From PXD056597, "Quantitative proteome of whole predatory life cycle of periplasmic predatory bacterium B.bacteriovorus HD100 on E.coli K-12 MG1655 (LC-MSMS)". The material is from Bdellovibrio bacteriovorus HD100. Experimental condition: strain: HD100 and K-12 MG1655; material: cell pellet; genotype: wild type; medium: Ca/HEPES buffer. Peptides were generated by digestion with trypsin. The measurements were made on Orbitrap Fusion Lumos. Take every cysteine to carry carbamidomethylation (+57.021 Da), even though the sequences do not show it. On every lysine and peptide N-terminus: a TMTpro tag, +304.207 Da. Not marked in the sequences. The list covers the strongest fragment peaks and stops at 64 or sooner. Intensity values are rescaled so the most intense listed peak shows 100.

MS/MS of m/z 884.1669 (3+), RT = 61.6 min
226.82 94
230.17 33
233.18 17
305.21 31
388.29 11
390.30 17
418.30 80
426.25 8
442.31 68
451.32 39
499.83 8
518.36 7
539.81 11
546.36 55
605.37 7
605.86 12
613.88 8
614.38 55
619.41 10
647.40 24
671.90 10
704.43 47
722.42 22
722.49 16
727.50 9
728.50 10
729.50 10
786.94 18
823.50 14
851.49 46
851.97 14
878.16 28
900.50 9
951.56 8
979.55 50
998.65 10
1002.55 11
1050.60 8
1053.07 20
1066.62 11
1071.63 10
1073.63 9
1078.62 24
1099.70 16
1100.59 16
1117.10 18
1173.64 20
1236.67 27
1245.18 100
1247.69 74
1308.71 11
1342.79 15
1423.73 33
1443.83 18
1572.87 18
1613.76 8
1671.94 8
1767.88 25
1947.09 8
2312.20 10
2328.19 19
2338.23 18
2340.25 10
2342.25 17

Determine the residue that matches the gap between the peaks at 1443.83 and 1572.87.
Observed 129.04, residue mass 129.04, matched to glutamate (E).

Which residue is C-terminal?
Residue: lysine (K).

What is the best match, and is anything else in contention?
1. LQTGFQVETDQTDKK - confident, 99%

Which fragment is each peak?
m/z 305.21: cleaved tag
m/z 390.30: a1
m/z 418.30: b1
m/z 442.31: y2 2+
m/z 451.32: y1
m/z 499.83: y3 2+
m/z 518.36: a2
m/z 546.36: b2
m/z 605.37: y5-H2O 2+
m/z 605.86: y5-NH3 2+
m/z 614.38: y5 2+
m/z 619.41: a3
m/z 647.40: b3
m/z 671.90: y6 2+
m/z 704.43: b4
m/z 722.42: y7 2+
m/z 786.94: y8 2+
m/z 823.50: a5
m/z 851.49: b5
m/z 878.16: p-H2O 3+
m/z 900.50: y10 2+
m/z 951.56: a6
m/z 979.55: b6
m/z 998.65: y3
m/z 1002.55: y12 2+
m/z 1053.07: y13 2+
m/z 1078.62: b7
m/z 1099.70: y4
m/z 1100.59: b14 2+
m/z 1117.10: y14 2+
m/z 1308.71: b9
m/z 1342.79: y6
m/z 1423.73: b10
m/z 1443.83: y7
m/z 1572.87: y8
m/z 1671.94: y9
m/z 1767.88: b13

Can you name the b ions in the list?
b1, b2, b3, b4, b5, b6, b7, b9, b10, b13 and b14.

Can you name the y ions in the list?
y1, y2, y3, y4, y5, y6, y7, y8, y9, y10, y12, y13 and y14.

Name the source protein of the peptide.
Flagellar motor switch protein FliM (fliM, Q6MI46), residues 238 to 252.

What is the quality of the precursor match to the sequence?
The error is -0.2 ppm relative to the theoretical m/z of 884.1671.